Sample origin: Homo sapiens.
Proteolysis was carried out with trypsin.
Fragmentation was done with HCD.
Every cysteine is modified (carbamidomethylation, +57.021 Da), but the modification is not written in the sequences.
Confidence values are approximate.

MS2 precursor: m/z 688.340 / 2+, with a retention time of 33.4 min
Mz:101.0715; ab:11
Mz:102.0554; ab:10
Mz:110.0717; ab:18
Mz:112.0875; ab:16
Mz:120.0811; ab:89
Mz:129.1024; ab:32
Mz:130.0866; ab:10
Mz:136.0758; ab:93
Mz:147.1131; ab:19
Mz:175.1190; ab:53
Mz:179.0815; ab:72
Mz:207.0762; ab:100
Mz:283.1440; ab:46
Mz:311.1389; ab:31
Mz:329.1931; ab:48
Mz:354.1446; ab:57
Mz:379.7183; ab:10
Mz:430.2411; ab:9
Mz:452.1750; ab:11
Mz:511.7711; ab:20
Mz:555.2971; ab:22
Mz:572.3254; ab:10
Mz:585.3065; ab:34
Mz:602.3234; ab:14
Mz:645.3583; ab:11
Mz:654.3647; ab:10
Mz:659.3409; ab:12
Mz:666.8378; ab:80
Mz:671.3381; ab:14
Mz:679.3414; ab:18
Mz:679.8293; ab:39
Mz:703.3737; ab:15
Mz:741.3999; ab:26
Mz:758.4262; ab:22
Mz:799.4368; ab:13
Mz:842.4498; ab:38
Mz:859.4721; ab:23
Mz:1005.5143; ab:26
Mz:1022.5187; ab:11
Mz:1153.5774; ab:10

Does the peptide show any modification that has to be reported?
Yes. On the peptide: carbamylation on the N-terminus.

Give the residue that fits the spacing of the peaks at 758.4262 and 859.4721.
The gap is 101.0459, which matches threonine (T), residue mass 101.0477.

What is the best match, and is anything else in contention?
[Carbamyl]-YFYTSVSRPGR (secure, 99%)

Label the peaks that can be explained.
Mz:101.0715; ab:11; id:?
Mz:102.0554; ab:10; id:?
Mz:110.0717; ab:18; id:?
Mz:112.0875; ab:16; id:immonium R-NH3
Mz:120.0811; ab:89; id:immonium F
Mz:129.1024; ab:32; id:?
Mz:130.0866; ab:10; id:?
Mz:136.0758; ab:93; id:immonium Y
Mz:147.1131; ab:19; id:?
Mz:175.1190; ab:53; id:y1
Mz:179.0815; ab:72; id:a1
Mz:207.0762; ab:100; id:b1
Mz:283.1440; ab:46; id:int FY-CO
Mz:311.1389; ab:31; id:int FY
Mz:329.1931; ab:48; id:y3
Mz:354.1446; ab:57; id:b2
Mz:379.7183; ab:10; id:y7^2
Mz:430.2411; ab:9; id:y8^2
Mz:452.1750; ab:11; id:?
Mz:511.7711; ab:20; id:y9^2
Mz:555.2971; ab:22; id:y5-NH3
Mz:572.3254; ab:10; id:y5
Mz:585.3065; ab:34; id:y10^2
Mz:602.3234; ab:14; id:?
Mz:645.3583; ab:11; id:?
Mz:654.3647; ab:10; id:y6-NH3
Mz:659.3409; ab:12; id:?
Mz:666.8378; ab:80; id:?
Mz:671.3381; ab:14; id:?
Mz:679.3414; ab:18; id:precursor-H2O^2
Mz:679.8293; ab:39; id:precursor-NH3^2
Mz:703.3737; ab:15; id:?
Mz:741.3999; ab:26; id:y7-NH3
Mz:758.4262; ab:22; id:y7
Mz:799.4368; ab:13; id:?
Mz:842.4498; ab:38; id:y8-NH3
Mz:859.4721; ab:23; id:y8
Mz:1005.5143; ab:26; id:y9-NH3
Mz:1022.5187; ab:11; id:?
Mz:1153.5774; ab:10; id:?

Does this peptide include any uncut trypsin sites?
None present.

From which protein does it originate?
HLA class I histocompatibility antigen, B alpha chain (HLA-B, P01889), residues 31 to 41.